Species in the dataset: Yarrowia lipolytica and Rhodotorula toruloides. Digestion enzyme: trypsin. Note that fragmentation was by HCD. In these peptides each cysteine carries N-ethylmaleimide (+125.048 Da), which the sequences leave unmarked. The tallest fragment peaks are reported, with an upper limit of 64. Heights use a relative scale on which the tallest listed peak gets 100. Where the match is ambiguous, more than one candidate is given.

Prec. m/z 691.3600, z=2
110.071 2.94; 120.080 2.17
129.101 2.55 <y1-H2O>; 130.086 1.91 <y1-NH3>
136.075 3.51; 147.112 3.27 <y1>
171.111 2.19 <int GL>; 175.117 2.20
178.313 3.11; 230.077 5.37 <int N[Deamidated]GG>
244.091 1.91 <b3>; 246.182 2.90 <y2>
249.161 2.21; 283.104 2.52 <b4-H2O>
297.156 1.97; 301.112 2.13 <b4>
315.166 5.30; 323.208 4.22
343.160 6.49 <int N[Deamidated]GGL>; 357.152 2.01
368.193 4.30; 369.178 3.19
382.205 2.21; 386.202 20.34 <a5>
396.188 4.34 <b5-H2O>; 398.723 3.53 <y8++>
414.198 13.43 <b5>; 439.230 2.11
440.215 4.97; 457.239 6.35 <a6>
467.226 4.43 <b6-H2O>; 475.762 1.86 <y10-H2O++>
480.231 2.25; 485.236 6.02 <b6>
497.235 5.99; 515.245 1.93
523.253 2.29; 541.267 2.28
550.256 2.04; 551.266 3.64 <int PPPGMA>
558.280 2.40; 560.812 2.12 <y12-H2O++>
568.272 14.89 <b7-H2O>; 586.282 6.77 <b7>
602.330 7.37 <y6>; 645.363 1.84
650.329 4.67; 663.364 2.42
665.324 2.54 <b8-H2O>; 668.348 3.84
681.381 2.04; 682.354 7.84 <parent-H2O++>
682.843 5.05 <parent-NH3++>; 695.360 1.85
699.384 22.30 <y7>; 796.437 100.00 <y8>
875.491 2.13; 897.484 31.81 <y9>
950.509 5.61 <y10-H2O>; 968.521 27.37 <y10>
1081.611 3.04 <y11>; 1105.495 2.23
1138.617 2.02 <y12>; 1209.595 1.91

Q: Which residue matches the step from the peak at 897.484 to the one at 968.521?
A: Subtraction gives 71.037, which matches the residue mass of alanine (A) (71.037).

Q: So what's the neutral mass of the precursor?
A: Applying (m/z − 1.00728) × 2 yields 1380.705 Da.

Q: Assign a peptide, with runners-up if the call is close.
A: AN[Deamidated]GGLATPPPGMAVK
Reliability: secure